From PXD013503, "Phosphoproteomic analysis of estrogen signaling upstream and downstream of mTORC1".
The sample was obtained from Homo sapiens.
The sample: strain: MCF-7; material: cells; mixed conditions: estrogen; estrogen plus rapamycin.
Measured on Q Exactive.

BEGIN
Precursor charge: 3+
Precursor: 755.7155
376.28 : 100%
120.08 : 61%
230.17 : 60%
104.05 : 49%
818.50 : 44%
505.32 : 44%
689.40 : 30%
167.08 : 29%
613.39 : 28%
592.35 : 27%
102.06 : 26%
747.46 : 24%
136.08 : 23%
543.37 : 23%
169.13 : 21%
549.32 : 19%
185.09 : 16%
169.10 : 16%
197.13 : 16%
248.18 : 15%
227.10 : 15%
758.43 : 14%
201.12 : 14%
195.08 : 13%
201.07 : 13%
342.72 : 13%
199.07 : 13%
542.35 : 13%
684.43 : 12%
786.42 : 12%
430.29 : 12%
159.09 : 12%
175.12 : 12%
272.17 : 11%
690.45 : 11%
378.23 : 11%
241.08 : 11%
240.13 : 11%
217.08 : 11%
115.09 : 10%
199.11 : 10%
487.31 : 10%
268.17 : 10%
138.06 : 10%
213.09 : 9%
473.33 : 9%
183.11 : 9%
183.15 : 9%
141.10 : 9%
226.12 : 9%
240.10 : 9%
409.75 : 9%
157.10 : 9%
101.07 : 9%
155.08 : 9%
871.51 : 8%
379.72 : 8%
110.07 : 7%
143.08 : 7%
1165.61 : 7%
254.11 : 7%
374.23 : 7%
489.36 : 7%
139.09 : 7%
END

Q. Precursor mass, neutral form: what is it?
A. Taking the proton mass 1.00728 off the m/z and then multiplying by 3 gives 2264.125 Da.

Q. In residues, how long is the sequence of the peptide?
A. Number of residues: 16.

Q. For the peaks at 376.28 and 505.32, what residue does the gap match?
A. For a gap of 129.04, the match is glutamate (E), with residue mass 129.04.

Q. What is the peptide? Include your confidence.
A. [TMT6plex]-SLLFGAMSEMIS[Phospho]PSEK[TMT6plex]
Confidence: 99%

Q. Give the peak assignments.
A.
immonium E: 102.06
immonium M: 104.05
immonium F: 120.08
int PS-28: 157.10
int PS-18: 167.08
int PS: 185.09
int SE-18: 199.07
int SE: 217.08
cleaved tag: 230.17
y1: 376.28
y5-98^2+: 379.72
b2: 430.29
y2-18: 487.31
y2: 505.32
b3: 543.37
y3: 592.35
y4: 689.40
b5: 747.46
y5-98: 758.43
b6: 818.50
y6-98: 871.51
b9: 1165.61

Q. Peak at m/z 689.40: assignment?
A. m/z: 689.40 | Ion: y4 | Description: the last 4 residues (PSEK), charge 1+